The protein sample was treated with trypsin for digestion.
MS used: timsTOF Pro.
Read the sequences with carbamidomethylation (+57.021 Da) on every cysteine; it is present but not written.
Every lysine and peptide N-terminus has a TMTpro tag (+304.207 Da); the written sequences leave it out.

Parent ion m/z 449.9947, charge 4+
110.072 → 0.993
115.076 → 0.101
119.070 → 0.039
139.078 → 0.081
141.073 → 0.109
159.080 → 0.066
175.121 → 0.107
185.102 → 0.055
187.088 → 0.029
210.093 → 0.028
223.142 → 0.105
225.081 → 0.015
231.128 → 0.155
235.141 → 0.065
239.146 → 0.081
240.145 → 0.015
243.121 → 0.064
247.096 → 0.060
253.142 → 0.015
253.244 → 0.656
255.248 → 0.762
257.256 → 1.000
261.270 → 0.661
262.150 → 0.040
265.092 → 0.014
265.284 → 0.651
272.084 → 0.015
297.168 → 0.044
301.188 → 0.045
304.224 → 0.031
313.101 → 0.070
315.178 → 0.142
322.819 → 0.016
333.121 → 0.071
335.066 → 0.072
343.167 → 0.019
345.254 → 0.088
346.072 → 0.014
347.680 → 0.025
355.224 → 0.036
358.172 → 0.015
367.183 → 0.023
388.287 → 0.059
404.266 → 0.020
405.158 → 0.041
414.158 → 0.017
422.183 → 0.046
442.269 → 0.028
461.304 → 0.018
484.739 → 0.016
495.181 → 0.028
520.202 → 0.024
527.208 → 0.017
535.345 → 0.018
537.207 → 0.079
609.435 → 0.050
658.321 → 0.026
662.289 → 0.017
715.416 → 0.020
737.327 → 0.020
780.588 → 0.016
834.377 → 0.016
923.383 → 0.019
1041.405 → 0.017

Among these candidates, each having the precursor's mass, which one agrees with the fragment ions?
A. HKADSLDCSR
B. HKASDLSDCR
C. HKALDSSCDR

The peptide is HKADSLDCSR (A). Matches among the b and y ions: 7 for A, 4 for B and 4 for C.

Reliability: confident, 99%
Identified fragments: y(1) 175.121 | y(2) 262.150 | y(3) 422.183 | y(4) 537.207 | y(6) 737.327 | y(8) 923.383 | b(1) 442.269 | y(3)-NH3 405.158 | immonium H 110.072